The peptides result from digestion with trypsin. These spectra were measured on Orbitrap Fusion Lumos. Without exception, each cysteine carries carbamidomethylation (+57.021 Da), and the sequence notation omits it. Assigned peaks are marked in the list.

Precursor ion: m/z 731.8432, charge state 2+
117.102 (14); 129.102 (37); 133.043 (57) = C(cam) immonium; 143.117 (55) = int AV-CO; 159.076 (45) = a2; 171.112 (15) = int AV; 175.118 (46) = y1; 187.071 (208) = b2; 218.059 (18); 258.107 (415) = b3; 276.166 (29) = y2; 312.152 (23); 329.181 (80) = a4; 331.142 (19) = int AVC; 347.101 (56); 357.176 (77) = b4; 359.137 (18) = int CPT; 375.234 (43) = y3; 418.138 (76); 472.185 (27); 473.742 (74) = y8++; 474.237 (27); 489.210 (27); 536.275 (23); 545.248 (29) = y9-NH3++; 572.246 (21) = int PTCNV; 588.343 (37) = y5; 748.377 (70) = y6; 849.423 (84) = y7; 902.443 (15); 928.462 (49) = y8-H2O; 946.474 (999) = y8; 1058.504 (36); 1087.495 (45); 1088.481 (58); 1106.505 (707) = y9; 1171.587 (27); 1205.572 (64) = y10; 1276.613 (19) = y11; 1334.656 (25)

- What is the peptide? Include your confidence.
  - GEAVCPTCNVVTR, 0.99

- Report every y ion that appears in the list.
  y1, y2, y3, y5, y6, y7, y8, y9, y10 and y11.